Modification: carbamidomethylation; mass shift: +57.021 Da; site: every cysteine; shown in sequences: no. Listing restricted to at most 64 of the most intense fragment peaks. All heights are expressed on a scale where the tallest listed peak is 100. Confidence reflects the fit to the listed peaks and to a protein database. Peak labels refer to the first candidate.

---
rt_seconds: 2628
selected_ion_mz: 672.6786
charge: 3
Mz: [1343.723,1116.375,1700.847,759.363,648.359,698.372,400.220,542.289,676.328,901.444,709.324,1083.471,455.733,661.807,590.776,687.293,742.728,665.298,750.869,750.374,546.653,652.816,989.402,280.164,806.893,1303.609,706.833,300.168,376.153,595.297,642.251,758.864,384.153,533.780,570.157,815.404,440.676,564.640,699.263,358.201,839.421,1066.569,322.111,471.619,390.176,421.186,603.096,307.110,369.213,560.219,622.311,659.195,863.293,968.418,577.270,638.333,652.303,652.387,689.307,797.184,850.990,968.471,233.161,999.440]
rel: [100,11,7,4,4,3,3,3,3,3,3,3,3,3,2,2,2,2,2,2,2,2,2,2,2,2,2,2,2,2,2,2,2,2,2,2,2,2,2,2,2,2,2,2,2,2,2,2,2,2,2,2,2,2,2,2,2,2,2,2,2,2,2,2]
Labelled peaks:
1700.847 → y16
648.359 → y6
676.328 → b13-NH3++
901.444 → y17++
806.893 → y15-NH3++
1303.609 → y12
758.864 → y14++
815.404 → y15++
369.213 → b4-H2O
652.303 → y12++
Ranking:
- TLTALNVSTNSHEETLTGK (prob. 0.90)
Formula: C84H142N24O33 | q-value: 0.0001 | Source protein: Uncharacterized protein LOC109053368 (LOC109053368, A0A9Q9V020) | Order not fixed by the main ion series: T1-L2, N6-V7, S8-E13, E14-K19

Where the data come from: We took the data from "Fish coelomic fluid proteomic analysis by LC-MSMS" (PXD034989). Proteins were cut into peptides with trypsin. Note that the instrument was timsTOF Pro.